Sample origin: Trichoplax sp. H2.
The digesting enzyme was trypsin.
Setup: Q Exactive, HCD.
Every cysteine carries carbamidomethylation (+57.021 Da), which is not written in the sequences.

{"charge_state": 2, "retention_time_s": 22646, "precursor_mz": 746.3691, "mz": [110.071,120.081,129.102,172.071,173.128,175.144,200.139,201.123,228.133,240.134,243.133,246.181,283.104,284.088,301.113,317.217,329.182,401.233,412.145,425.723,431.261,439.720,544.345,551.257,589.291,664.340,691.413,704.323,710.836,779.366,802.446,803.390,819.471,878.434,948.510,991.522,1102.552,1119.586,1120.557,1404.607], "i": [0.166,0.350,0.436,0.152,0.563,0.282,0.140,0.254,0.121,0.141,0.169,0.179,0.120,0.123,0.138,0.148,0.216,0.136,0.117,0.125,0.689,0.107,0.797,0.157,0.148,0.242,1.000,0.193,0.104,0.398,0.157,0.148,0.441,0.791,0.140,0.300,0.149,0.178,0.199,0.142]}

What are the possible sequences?
ELEELVIEM[Oxidation]ENK (99%)

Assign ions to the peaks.
779.366 y6
878.434 y7
439.720 y7++
991.522 y8
1120.557 y9
243.133 b2
1102.552 b9
129.102 y1-H2O

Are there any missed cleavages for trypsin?
None.

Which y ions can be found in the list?
y6, y7, y8 and y9.

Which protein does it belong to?
Centrosomal protein of 57 kDa (TRIADDRAFT_56621, B3RYN7, Trichoplax adhaerens), residues 372 to 383.

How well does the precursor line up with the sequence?
Error in ppm: +4.2 (calculated m/z 746.3660).